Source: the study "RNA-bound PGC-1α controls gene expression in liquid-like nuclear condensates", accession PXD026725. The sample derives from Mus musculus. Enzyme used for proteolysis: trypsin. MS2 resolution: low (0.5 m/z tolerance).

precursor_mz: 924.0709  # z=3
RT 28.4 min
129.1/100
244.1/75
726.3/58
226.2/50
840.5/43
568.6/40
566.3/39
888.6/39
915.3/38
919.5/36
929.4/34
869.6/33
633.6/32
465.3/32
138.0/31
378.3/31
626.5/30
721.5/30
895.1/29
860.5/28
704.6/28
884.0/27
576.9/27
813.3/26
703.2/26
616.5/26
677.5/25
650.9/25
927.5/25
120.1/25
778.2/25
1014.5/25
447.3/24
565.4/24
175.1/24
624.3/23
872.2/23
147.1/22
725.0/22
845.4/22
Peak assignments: y1-H2O at 129.1, b2 at 244.1, y7 at 726.3, b2-H2O at 226.2, y8 at 840.5, y6 at 566.3, y17²⁺ at 869.6, y5 at 465.3, y4 at 378.3, y17-H2O²⁺ at 860.5, b7 at 703.2, y9 at 927.5, immonium F at 120.1, y10 at 1014.5, y5-H2O at 447.3, y1 at 147.1
Suggested sequence: DKTEASAKDSFIDSSSSSSNC[Carbamidomethyl]TSGSSK (90%)
Modifications: carbamidomethylation on C21
Molecular formula: C108H176N32O51S
Calculated mass: 2769.1883 Da
Intensity explained: 48%
Protein: Ataxin-2 (Atxn2, O70305)
Organism: Mus musculus
Order taken from the database: D1-K2, T3-A7, K8-S10, F11-S17, G24-S26